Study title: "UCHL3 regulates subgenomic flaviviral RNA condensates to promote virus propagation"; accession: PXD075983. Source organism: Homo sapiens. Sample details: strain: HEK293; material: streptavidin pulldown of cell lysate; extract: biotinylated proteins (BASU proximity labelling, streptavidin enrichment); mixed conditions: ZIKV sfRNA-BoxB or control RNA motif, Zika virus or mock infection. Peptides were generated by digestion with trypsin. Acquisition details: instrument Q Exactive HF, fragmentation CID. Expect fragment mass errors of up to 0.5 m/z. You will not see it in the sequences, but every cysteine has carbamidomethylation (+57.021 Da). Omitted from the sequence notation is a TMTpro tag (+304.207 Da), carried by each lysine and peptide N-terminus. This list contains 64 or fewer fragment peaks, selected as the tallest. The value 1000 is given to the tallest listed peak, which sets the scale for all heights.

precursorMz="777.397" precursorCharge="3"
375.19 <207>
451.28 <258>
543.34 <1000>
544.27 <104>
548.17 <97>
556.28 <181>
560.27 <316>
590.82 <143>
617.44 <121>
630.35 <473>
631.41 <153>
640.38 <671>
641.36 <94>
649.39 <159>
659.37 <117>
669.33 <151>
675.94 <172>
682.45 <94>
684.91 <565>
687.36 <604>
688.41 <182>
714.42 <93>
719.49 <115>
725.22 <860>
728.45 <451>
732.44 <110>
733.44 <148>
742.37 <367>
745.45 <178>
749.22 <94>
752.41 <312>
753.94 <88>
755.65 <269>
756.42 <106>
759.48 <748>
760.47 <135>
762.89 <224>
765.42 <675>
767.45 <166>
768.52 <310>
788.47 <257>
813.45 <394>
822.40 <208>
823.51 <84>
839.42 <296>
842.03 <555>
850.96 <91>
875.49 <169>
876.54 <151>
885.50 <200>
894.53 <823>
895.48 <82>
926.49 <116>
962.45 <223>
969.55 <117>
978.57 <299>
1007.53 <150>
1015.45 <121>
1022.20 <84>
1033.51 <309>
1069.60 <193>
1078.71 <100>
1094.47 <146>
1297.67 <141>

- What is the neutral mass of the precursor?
  2329.169 Da, which is the difference m/z − 1.00728 multiplied by 3.

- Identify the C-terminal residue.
  R (arginine).

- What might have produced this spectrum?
  SSSSVSSQGSVASSTGSPASIR (firm)

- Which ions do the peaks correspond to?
  375.19 is y3; 543.34 is y5; 630.35 is y6; 687.36 is y7; 788.47 is y8; 875.49 is y9; 962.45 is y10; 1033.51 is y11; 752.41 is b5; 1297.67 is b11; 649.39 is b11(2+); 684.91 is b12(2+); 728.45 is b13(2+); 822.40 is b15(2+); 850.96 is b16(2+); 894.53 is b17(2+); 978.57 is b19(2+); 1022.20 is b20(2+); 1078.71 is b21(2+); 669.33 is y7-18; 640.38 is b11-18(2+); 675.94 is b12-18(2+); 719.49 is b13-18(2+); 762.89 is b14-18(2+); 813.45 is b15-18(2+); 842.03 is b16-18(2+); 885.50 is b17-18(2+); 1069.60 is b21-18(2+); 451.28 is a2; 839.42 is b6 or y18(2+); 926.49 is b7 or y20(2+); 544.27 is y5 isotope; 631.41 is y6 isotope; 688.41 is y7 isotope

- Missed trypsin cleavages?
  Zero.